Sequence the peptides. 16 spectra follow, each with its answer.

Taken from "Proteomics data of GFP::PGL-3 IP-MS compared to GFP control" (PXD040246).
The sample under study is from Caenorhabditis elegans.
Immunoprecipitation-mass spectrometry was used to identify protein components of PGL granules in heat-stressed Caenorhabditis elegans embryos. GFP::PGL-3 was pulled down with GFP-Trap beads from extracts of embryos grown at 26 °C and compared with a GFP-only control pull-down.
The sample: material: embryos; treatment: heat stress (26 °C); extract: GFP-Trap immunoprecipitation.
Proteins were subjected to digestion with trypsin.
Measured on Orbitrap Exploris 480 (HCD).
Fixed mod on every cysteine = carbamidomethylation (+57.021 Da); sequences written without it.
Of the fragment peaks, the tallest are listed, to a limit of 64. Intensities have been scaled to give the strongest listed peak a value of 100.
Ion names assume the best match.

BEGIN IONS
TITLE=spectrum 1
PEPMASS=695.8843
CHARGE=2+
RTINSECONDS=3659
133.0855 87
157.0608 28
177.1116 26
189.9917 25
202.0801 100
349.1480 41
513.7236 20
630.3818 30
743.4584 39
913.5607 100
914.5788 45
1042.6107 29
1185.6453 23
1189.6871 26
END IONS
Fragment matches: 630.3818 [y(5)+], 743.4584 [y(6)+ +I], 913.5607 [y(8)+ +GL], 1042.6107 [y(9)+ +E], 1189.6871 [y(10)+ +F], 202.0801 [b(2)+ +SN], 349.1480 [b(3)+ +F]
Sequence: SNFEGLIQILEK (fairly high, 90%)
Modifications: none
Monoisotopic mass: 1389.7504 Da
Error: +2.6 ppm

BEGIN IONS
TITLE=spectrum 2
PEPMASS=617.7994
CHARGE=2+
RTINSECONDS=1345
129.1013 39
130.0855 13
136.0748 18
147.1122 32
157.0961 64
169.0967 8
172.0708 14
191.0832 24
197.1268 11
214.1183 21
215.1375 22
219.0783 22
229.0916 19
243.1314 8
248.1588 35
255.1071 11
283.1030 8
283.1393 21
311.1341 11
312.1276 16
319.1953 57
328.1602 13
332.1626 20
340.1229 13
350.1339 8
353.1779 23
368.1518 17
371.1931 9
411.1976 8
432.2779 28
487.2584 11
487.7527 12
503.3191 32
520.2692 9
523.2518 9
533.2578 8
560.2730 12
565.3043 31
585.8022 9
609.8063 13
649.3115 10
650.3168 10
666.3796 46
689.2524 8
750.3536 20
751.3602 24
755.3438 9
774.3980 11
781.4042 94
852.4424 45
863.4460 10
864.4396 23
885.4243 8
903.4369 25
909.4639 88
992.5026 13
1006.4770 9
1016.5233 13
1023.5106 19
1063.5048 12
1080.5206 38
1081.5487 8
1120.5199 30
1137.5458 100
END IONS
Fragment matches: 147.1122 [y(1)+ +K], 533.2578 [y(4)+ +EQE], 774.3980 [y(6)+ +QL], 903.4369 [y(7)+ +E], 1016.5233 [y(8)+ +I], 219.0783 [b(2)+ +M(ox)A], 332.1626 [b(3)+ +I], 129.1013 [y(1)-H2O+], 130.0855 [y(1)-NH3+], 885.4243 [y(7)-H2O+], 191.0832 [a(2)+], 585.8022 [parent-CH4SO++]
Sequence: M(ox)AIEQLEQEK (fairly high, 90%)
Modifications: oxidation on M1
Monoisotopic mass: 1233.5911 Da
Error: -5.5 ppm

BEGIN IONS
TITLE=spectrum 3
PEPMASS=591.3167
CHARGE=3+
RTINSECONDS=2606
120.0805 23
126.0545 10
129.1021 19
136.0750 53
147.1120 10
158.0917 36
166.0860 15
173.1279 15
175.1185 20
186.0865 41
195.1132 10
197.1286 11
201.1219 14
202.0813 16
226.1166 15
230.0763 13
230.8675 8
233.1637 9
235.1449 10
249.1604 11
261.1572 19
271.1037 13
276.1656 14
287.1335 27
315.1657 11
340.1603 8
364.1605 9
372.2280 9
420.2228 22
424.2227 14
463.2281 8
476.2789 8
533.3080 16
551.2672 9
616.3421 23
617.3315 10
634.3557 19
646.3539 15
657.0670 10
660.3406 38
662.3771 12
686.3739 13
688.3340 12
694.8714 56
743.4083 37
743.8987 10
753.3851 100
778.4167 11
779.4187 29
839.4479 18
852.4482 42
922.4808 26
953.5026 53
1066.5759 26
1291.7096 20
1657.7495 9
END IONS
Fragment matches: 175.1185 [y(1)+ +R], 276.1656 [y(2)+ +T], 476.2789 [y(4)+ +SL], 753.3851 [y(6)+ +YN], 852.4482 [y(7)+ +V], 953.5026 [y(8)+ +T], 1066.5759 [y(9)+ +L], 1291.7096 [y(11)+ +PQ], 646.3539 [y(11)++], 694.8714 [y(12)++ +P], 743.4083 [y(13)++ +P], 186.0865 [b(2)+ +NA], 287.1335 [b(3)+ +T], 372.2280 [y(3)-NH3+], 686.3739 [y(12)-NH3++], 463.2281 [b(5)-H2O+], 688.3340 [b(7)-H2O+], 158.0917 [a(2)+], 173.1279 [internal TV-CO], 195.1132 [internal PP], 201.1219 [internal TV], 202.0813 [internal NS], 226.1166 [internal PQ], 315.1657 [internal NSL], 420.2228 [internal PPPQ], 533.3080 [internal PPPQL], 634.3557 [internal PPPQLT], 136.0750 [immonium Y]
Sequence: NATPPPQLTVYNSLTR (high, 99%)
Modifications: none
Monoisotopic mass: 1770.9264 Da
Error: +1.0 ppm

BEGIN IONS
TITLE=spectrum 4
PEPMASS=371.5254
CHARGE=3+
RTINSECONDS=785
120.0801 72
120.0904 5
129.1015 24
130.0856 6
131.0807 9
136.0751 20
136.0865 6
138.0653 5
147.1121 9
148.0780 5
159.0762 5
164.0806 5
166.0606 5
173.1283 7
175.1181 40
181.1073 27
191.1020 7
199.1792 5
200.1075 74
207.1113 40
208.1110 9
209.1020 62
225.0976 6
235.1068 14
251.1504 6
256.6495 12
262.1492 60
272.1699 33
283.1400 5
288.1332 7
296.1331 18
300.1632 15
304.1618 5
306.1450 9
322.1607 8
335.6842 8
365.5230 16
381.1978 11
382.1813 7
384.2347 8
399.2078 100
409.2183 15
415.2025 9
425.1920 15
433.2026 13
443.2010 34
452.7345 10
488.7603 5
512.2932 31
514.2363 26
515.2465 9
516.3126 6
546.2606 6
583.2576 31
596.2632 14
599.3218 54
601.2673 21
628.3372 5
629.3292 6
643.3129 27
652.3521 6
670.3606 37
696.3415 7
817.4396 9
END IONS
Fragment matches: 175.1181 [y(1)+ +R], 262.1492 [y(2)+ +S], 399.2078 [y(3)+ +H], 200.1075 [y(3)++], 512.2932 [y(4)+ +L], 256.6495 [y(4)++], 599.3218 [y(5)+ +S], 300.1632 [y(5)++], 670.3606 [y(6)+ +A], 335.6842 [y(6)++], 409.2183 [y(7)++ +F], 452.7345 [y(8)++ +S], 209.1020 [b(2)+ +HA], 296.1331 [b(3)+ +S], 443.2010 [b(4)+ +F], 514.2363 [b(5)+ +A], 601.2673 [b(6)+ +S], 381.1978 [y(3)-H2O+], 382.1813 [y(3)-NH3+], 191.1020 [y(3)-H2O++], 652.3521 [y(6)-H2O+], 425.1920 [b(4)-H2O+], 583.2576 [b(6)-H2O+], 696.3415 [b(7)-H2O+], 181.1073 [a(2)+], 365.5230 [parent-H2O+++], 131.0807 [internal AS-CO], 159.0762 [internal AS], 207.1113 [internal SF-CO], 225.0976 [internal HS], 235.1068 [internal SF], 251.1504 [internal LH], 288.1332 [internal ASF-H2O], 306.1450 [internal ASF], 120.0801 [immonium F]
Sequence: HASFASLHSR (high, 99%)
Modifications: none
Monoisotopic mass: 1111.5523 Da
Error: +1.9 ppm

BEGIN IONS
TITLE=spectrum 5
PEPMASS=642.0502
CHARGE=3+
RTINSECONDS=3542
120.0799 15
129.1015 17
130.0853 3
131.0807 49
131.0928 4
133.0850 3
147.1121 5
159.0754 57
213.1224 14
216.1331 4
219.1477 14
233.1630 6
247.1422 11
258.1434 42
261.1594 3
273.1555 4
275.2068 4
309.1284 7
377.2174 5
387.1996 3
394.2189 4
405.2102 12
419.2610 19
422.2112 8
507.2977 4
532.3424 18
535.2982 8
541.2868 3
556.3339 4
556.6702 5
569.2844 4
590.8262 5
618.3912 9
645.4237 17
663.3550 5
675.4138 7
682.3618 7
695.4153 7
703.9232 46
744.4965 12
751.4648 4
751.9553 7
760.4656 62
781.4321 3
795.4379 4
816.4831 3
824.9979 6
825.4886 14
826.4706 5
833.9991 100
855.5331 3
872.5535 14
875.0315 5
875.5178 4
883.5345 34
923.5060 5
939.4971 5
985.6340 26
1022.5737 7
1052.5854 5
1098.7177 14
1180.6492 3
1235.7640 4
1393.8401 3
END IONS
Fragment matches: 147.1121 [y(1)+ +K], 275.2068 [y(2)+ +K], 419.2610 [y(4)+ +GS], 532.3424 [y(5)+ +L], 645.4237 [y(6)+ +L], 744.4965 [y(7)+ +V], 872.5535 [y(8)+ +Q], 985.6340 [y(9)+ +I], 1098.7177 [y(10)+ +I], 1235.7640 [y(11)+ +H], 618.3912 [y(11)++], 675.4138 [y(12)++ +N], 703.9232 [y(13)++ +G], 760.4656 [y(14)++ +L], 833.9991 [y(15)++ +F], 556.3339 [y(15)+++], 883.5345 [y(16)++ +V], 159.0754 [b(2)+ +SA], 258.1434 [b(3)+ +V], 405.2102 [b(4)+ +F], 939.4971 [b(9)+], 1052.5854 [b(10)+ +I], 1180.6492 [b(11)+ +Q], 590.8262 [b(11)++], 129.1015 [y(1)-H2O+], 130.0853 [y(1)-NH3+], 855.5331 [y(8)-NH3+], 695.4153 [y(13)-NH3++], 751.4648 [y(14)-H2O++], 751.9553 [y(14)-NH3++], 824.9979 [y(15)-H2O++], 825.4886 [y(15)-NH3++], 387.1996 [b(4)-H2O+], 131.0807 [a(2)+], 377.2174 [a(4)+], 216.1331 [internal SK], 219.1477 [internal VF-CO], 233.1630 [internal FL-CO], 247.1422 [internal VF], 261.1594 [internal FL], 273.1555 [internal GSK], 309.1284 [internal GNH], 422.2112 [internal LGNH], 120.0799 [immonium F], 556.6702 [y(15)+++ isotope]
Sequence: SAVFLGNHIIQVLLGSKK (high, 99%)
Modifications: none
Monoisotopic mass: 1923.1306 Da
Error: -0.9 ppm

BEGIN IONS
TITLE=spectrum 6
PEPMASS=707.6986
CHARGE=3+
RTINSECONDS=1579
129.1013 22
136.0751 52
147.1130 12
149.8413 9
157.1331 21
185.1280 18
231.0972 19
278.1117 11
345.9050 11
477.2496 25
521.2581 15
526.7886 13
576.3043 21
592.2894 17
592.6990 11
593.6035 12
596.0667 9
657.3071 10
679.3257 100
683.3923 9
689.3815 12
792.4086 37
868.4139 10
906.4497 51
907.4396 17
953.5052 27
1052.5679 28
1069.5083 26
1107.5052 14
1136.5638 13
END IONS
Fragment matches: 147.1130 [y(1)+ +K], 521.2581 [y(5)+], 592.2894 [y(6)+ +A], 679.3257 [y(7)+ +S], 792.4086 [y(8)+ +I], 906.4497 [y(9)+ +N], 1069.5083 [y(10)+ +Y], 185.1280 [b(2)+ +LA], 953.5052 [b(9)+], 477.2496 [b(9)++], 1052.5679 [b(10)+ +V], 526.7886 [b(10)++], 129.1013 [y(1)-H2O+], 157.1331 [a(2)+], 278.1117 [internal YN], 136.0751 [immonium Y]
Sequence: LAQSQKPAEVYNISASSAEK (fairly high, 90%)
Modifications: none
Monoisotopic mass: 2120.0750 Da
Error: -0.5 ppm

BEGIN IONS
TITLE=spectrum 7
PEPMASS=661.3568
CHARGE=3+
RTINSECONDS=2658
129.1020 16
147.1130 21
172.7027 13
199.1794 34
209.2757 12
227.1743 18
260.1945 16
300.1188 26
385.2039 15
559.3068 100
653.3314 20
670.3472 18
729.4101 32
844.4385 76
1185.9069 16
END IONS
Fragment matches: 147.1130 [y(1)+ +K], 260.1945 [y(2)+ +I], 559.3068 [y(5)+ +PSD], 729.4101 [y(7)+ +GI], 844.4385 [y(8)+ +D], 227.1743 [b(2)+ +LI], 670.3472 [b(7)+], 129.1020 [y(1)-H2O+], 199.1794 [a(2)+], 300.1188 [internal PSD]
Sequence: LIANNGSIQNIDGIPSDIK (fairly high, 90%)
Modifications: none
Monoisotopic mass: 1981.0480 Da
Error: +0.3 ppm

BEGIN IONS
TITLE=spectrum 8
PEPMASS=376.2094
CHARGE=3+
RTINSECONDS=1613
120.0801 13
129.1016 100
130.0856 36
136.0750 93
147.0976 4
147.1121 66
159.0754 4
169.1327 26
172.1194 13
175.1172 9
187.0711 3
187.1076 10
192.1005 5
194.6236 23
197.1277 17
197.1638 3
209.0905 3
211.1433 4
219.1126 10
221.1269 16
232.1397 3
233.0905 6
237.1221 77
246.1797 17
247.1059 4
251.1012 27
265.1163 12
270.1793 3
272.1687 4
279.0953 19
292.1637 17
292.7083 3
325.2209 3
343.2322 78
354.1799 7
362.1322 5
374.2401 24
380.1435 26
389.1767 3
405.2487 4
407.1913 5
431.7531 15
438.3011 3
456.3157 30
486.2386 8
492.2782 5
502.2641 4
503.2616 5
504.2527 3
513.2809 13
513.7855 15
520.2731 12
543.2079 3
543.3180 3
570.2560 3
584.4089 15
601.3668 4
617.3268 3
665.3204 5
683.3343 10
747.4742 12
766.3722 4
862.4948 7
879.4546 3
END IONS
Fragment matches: 147.1121 [y(1)+ +K], 246.1797 [y(2)+ +V], 343.2322 [y(3)+ +P], 172.1194 [y(3)++], 456.3157 [y(4)+ +I], 584.4089 [y(5)+ +K], 292.7083 [y(5)++], 747.4742 [y(6)+ +Y], 374.2401 [y(6)++], 862.4948 [y(7)+ +D], 431.7531 [y(7)++], 513.2809 [y(8)++ +Y], 265.1163 [b(2)+ +TY], 380.1435 [b(3)+ +D], 543.2079 [b(4)+ +Y], 129.1016 [y(1)-H2O+], 130.0856 [y(1)-NH3+], 325.2209 [y(3)-H2O+], 247.1059 [b(2)-H2O+], 362.1322 [b(3)-H2O+], 766.3722 [b(6)-H2O+], 237.1221 [a(2)+], 169.1327 [internal PV-CO], 197.1277 [internal PV], 211.1433 [internal IP], 251.1012 [internal YD-CO], 279.0953 [internal YD], 292.1637 [internal YK], 405.2487 [internal YKI], 407.1913 [internal DYK], 520.2731 [internal DYKI], 570.2560 [internal YDYK], 136.0750 [immonium Y], 513.7855 [y(8)++ isotope]
Sequence: TYDYKIPVK (high, 99%)
Modifications: none
Monoisotopic mass: 1125.6070 Da
Error: -0.6 ppm

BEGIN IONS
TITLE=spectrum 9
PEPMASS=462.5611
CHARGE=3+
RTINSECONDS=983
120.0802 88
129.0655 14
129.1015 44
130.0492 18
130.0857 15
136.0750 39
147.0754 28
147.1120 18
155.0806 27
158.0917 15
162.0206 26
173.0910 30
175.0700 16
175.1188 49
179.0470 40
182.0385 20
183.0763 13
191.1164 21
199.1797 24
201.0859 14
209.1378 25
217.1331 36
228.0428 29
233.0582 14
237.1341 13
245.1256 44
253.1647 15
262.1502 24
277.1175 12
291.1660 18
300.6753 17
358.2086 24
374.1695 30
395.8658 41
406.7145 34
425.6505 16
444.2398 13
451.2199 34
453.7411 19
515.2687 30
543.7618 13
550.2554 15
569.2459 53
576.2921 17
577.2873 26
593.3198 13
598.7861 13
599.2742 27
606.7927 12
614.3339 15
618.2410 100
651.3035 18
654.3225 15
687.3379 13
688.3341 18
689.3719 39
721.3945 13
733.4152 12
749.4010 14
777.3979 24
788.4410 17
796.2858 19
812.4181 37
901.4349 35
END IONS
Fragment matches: 147.1120 [y(1)+ +K], 358.2086 [y(3)+ +PN], 300.6753 [y(5)++ +NK], 812.4181 [y(7)+ +PD], 406.7145 [y(7)++], 395.8658 [y(10)+++ +PFE], 201.0859 [b(2)+ +EA], 129.1015 [y(1)-H2O+], 130.0857 [y(1)-NH3+], 183.0763 [b(2)-H2O+], 173.0910 [a(2)+], 120.0802 [immonium F]
Sequence: EAPFEPDNKPNK (fairly high, 90%)
Modifications: none
Monoisotopic mass: 1384.6623 Da
Error: -0.6 ppm

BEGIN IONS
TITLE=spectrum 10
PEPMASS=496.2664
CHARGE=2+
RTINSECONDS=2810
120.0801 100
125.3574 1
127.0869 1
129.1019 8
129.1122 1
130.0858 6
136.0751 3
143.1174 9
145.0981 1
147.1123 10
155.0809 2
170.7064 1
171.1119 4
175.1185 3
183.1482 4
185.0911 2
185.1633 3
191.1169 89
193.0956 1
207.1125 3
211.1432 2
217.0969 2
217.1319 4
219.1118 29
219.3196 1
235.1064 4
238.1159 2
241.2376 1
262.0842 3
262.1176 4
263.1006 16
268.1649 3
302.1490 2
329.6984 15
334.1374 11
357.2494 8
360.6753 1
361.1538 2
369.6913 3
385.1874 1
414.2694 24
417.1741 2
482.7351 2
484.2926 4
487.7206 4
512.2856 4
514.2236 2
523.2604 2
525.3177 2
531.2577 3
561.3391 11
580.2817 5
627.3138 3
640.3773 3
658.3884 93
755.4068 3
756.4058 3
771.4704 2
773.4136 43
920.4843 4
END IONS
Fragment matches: 147.1123 [y(1)+ +K], 357.2494 [y(3)+ +PI], 414.2694 [y(4)+ +G], 561.3391 [y(5)+ +F], 658.3884 [y(6)+ +P], 329.6984 [y(6)++], 773.4136 [y(7)+ +D], 920.4843 [y(8)+ +F], 219.1118 [b(2)+ +AF], 334.1374 [b(3)+ +D], 129.1019 [y(1)-H2O+], 130.0858 [y(1)-NH3+], 755.4068 [y(7)-H2O+], 191.1169 [a(2)+], 127.0869 [internal GP-CO], 155.0809 [internal GP], 183.1482 [internal PI-CO], 211.1432 [internal PI], 235.1064 [internal FD-CO], 263.1006 [internal FD], 268.1649 [internal GPI], 302.1490 [internal PFG], 417.1741 [internal DPFG], 512.2856 [internal PFGPI], 120.0801 [immonium F]
Sequence: AFDPFGPIK (high, 99%)
Modifications: none
Monoisotopic mass: 990.5175 Da
Error: +0.8 ppm

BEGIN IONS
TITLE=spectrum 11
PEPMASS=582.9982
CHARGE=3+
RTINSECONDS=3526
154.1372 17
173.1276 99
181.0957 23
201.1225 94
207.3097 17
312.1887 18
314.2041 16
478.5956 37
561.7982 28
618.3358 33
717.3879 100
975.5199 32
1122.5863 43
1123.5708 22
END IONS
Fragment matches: 975.5199 [y(8)+], 1122.5863 [y(9)+ +F], 561.7982 [y(9)++], 618.3358 [y(10)++ +I], 717.3879 [y(12)++ +PT], 478.5956 [y(12)+++], 201.1225 [b(2)+ +SL], 314.2041 [b(3)+ +I], 173.1276 [a(2)+], 312.1887 [internal IPT]
Sequence: SLIPTIFEFDKPIAR (fairly high, 90%)
Modifications: none
Monoisotopic mass: 1745.9716 Da
Error: +0.7 ppm

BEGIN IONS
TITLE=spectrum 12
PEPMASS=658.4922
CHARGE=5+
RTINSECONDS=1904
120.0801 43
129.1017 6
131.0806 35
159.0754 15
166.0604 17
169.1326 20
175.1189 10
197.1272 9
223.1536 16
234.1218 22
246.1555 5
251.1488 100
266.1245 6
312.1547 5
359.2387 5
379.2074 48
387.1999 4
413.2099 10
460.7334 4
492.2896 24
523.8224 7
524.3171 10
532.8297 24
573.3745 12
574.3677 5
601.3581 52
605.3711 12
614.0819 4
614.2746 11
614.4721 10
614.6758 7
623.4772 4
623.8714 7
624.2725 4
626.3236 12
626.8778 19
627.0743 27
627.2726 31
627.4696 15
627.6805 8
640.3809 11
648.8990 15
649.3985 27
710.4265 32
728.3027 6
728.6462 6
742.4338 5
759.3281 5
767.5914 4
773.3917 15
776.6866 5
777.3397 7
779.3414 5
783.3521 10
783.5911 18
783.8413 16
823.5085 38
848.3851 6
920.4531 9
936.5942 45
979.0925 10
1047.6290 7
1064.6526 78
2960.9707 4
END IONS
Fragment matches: 413.2099 [y(3)+ +HEK], 626.3236 [y(5)+ +NV], 773.3917 [y(6)+ +F], 387.1999 [y(6)++], 920.4531 [y(7)+ +F], 460.7334 [y(7)++], 776.6866 [y(19)+++], 848.3851 [y(21)+++ +SQ], 626.8778 [y(26)^5], 159.0754 [b(2)+ +SA], 129.1017 [y(1)-H2O+], 728.3027 [b(7)-H2O+], 131.0806 [a(2)+], 120.0801 [immonium F], 627.0743 [y(26)^5 isotope], 627.2726 [y(26)^5 2nd isotope], 627.4696 [y(26)^5 3rd isotope]
Sequence: SAPVDEM(ox)SQDQKDM(ox)ESDKDSLFFNVHEK (fairly high, 90%)
Modifications: oxidation on M7 and oxidation on M14
Monoisotopic mass: 3287.4235 Da
Error: +0.4 ppm

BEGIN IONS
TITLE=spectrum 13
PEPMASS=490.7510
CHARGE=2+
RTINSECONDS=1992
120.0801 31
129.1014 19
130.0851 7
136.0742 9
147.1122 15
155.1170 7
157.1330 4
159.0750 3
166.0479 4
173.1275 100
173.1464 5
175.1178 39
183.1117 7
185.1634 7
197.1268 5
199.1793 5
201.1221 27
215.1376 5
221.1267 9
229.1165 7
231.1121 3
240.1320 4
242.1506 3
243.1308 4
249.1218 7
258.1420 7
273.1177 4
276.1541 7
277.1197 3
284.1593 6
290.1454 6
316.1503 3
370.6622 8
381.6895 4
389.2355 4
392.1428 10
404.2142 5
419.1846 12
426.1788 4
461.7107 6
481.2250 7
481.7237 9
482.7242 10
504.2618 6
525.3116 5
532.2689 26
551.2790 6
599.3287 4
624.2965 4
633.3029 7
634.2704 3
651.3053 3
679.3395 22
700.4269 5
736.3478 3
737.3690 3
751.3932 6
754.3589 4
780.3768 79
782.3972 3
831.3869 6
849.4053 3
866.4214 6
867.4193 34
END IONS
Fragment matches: 147.1122 [y(1)+ +K], 276.1541 [y(2)+ +E], 389.2355 [y(3)+ +L], 504.2618 [y(4)+ +D], 633.3029 [y(5)+ +E], 780.3768 [y(6)+ +F], 201.1221 [b(2)+ +TV], 129.1014 [y(1)-H2O+], 130.0851 [y(1)-NH3+], 258.1420 [y(2)-H2O+], 381.6895 [y(6)-H2O++], 183.1117 [b(2)-H2O+], 173.1275 [a(2)+], 215.1376 [internal LE-CO], 229.1165 [internal DL], 243.1308 [internal LE], 392.1428 [internal FED], 120.0801 [immonium F]
Sequence: TVFEDLEK (high, 99%)
Modifications: none
Monoisotopic mass: 979.4862 Da
Error: +1.2 ppm

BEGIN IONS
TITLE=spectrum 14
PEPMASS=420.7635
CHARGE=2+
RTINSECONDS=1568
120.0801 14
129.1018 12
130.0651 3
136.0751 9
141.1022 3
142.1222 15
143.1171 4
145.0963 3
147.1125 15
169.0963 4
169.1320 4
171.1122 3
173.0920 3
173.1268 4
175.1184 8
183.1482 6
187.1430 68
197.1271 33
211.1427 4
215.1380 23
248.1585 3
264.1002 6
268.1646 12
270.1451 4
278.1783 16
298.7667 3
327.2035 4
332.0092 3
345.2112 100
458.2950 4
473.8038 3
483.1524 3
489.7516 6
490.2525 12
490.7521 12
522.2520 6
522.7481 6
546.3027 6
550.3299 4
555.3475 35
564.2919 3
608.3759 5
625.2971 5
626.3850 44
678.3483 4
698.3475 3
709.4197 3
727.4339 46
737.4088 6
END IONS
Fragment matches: 147.1125 [y(1)+ +K], 248.1585 [y(2)+ +T], 345.2112 [y(3)+ +P], 458.2950 [y(4)+ +I], 555.3475 [y(5)+ +P], 278.1783 [y(5)++], 626.3850 [y(6)+ +A], 727.4339 [y(7)+ +T], 215.1380 [b(2)+ +IT], 129.1018 [y(1)-H2O+], 327.2035 [y(3)-H2O+], 608.3759 [y(6)-H2O+], 709.4197 [y(7)-H2O+], 197.1271 [b(2)-H2O+], 268.1646 [b(3)-H2O+], 187.1430 [a(2)+], 141.1022 [internal AP-CO], 145.0963 [internal TA-CO], 169.0963 [internal AP], 173.0920 [internal TA], 183.1482 [internal PI-CO], 211.1427 [internal PI], 270.1451 [internal TAP]
Sequence: ITAPIPTK (high, 99%)
Modifications: none
Monoisotopic mass: 839.5117 Da
Error: +0.9 ppm

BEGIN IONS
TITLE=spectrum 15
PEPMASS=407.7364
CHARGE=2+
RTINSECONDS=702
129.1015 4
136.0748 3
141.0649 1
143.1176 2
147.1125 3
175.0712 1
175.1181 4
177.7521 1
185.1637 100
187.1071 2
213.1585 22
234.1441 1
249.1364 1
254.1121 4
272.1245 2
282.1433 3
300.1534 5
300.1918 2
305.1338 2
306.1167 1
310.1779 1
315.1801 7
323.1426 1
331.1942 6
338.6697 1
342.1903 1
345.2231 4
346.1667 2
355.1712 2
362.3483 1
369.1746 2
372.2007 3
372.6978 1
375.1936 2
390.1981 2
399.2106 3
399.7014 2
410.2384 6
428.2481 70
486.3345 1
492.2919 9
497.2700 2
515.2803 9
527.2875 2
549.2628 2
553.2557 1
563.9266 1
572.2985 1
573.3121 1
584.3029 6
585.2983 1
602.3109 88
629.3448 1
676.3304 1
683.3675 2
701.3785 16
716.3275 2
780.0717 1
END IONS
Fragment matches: 147.1125 [y(1)+ +K], 234.1441 [y(2)+ +S], 331.1942 [y(3)+ +P], 428.2481 [y(4)+ +P], 515.2803 [y(5)+ +S], 602.3109 [y(6)+ +S], 701.3785 [y(7)+ +V], 213.1585 [b(2)+ +LV], 300.1918 [b(3)+ +S], 129.1015 [y(1)-H2O+], 410.2384 [y(4)-H2O+], 497.2700 [y(5)-H2O+], 249.1364 [y(5)-H2O++], 584.3029 [y(6)-H2O+], 683.3675 [y(7)-H2O+], 342.1903 [y(7)-H2O++], 185.1637 [a(2)+], 175.0712 [internal SS], 187.1071 [internal VS], 254.1121 [internal SSP-H2O], 272.1245 [internal SSP], 282.1433 [internal SPP], 369.1746 [internal SSPP]
Sequence: LVSSPPSK (high, 99%)
Modifications: none
Monoisotopic mass: 813.4596 Da
Error: -1.7 ppm

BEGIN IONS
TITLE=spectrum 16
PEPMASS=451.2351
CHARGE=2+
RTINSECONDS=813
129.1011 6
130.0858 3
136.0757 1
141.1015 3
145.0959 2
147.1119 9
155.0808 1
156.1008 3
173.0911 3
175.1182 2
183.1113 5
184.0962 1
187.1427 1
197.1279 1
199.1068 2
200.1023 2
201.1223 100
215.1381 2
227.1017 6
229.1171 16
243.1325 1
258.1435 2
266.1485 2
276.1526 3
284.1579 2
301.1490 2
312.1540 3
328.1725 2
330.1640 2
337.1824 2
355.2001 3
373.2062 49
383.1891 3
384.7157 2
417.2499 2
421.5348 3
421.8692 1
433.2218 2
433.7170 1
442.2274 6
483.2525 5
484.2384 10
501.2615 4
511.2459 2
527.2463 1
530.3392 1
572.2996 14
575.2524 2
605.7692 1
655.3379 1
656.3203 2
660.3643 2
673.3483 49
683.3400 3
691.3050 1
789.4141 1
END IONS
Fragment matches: 147.1119 [y(1)+ +K], 276.1526 [y(2)+ +E], 373.2062 [y(3)+ +P], 501.2615 [y(4)+ +Q], 572.2996 [y(5)+ +A], 673.3483 [y(6)+ +T], 229.1171 [b(2)+ +DL], 330.1640 [b(3)+ +T], 129.1011 [y(1)-H2O+], 130.0858 [y(1)-NH3+], 258.1435 [y(2)-H2O+], 483.2525 [y(4)-H2O+], 484.2384 [y(4)-NH3+], 655.3379 [y(6)-H2O+], 656.3203 [y(6)-NH3+], 328.1725 [y(6)-H2O++], 384.7157 [y(7)-H2O++], 312.1540 [b(3)-H2O+], 383.1891 [b(4)-H2O+], 511.2459 [b(5)-H2O+], 201.1223 [a(2)+], 442.2274 [parent-H2O++], 145.0959 [internal TA-CO], 155.0808 [internal TA-H2O], 173.0911 [internal TA], 187.1427 [internal LT-CO], 197.1279 [internal LT-H2O], 199.1068 [internal PE-CO], 200.1023 [internal AQ], 215.1381 [internal LT], 227.1017 [internal PE], 301.1490 [internal TAQ]
Sequence: DLTAQPEK (high, 99%)
Modifications: none
Monoisotopic mass: 900.4553 Da
Error: +0.4 ppm